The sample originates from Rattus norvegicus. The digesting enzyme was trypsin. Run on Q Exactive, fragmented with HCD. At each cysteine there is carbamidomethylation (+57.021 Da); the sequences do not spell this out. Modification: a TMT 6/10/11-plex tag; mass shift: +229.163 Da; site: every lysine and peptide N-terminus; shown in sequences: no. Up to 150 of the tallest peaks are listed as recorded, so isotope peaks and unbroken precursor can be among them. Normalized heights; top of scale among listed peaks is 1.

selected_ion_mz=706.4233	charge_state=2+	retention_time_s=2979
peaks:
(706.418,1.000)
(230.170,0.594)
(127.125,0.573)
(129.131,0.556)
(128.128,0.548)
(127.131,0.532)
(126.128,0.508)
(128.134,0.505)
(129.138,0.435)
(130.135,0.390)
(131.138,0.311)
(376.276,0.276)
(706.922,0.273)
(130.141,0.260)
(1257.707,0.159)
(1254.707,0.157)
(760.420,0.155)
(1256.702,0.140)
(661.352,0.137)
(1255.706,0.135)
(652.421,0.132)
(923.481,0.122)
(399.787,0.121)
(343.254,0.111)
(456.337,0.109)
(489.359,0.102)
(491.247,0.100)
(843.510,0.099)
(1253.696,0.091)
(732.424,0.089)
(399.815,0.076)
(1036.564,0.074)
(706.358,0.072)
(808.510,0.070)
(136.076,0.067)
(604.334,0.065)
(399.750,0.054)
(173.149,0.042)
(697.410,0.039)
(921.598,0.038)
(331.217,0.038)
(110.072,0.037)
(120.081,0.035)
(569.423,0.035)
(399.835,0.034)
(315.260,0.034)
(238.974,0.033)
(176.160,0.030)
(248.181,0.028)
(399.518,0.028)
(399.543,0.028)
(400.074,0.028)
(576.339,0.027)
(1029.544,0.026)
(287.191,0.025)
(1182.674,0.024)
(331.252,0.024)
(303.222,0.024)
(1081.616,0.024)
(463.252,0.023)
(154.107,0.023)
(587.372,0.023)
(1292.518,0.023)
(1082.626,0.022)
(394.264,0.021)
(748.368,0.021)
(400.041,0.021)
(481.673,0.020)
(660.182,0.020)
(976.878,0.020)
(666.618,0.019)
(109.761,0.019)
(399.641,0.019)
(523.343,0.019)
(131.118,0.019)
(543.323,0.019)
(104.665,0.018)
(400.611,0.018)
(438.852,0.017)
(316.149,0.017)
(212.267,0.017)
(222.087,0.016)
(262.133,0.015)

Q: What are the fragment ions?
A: y1 (376.276), y2 (489.359), y3 (652.421), y5 (808.510), y6 (921.598), y7 (1081.616), b1 (331.217), b2 (491.247), b3 (604.334), b4 (661.352), b5 (760.420), b6 (923.481), b7 (1036.564), a1 (303.222), a2 (463.252), a3 (576.339), a5 (732.424), precursor-H2O 2+ (697.410), precursor 2+ (706.418), immonium Y (136.076), intact tag (230.170), reporter ion (126.128), reporter ion (127.125), reporter ion (127.131), reporter ion (128.128), reporter ion (128.134), reporter ion (129.131), reporter ion (129.138), reporter ion (130.135), reporter ion (130.141), reporter ion (131.138), precursor 2+ M+1 (706.922), y7 M+1 (1082.626)

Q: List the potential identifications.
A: TCLGVYIK (firm, 99%)

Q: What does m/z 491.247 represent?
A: The ion observed at m/z 491.247 is b2. It represents the first 2 residues (TC), charge 1+.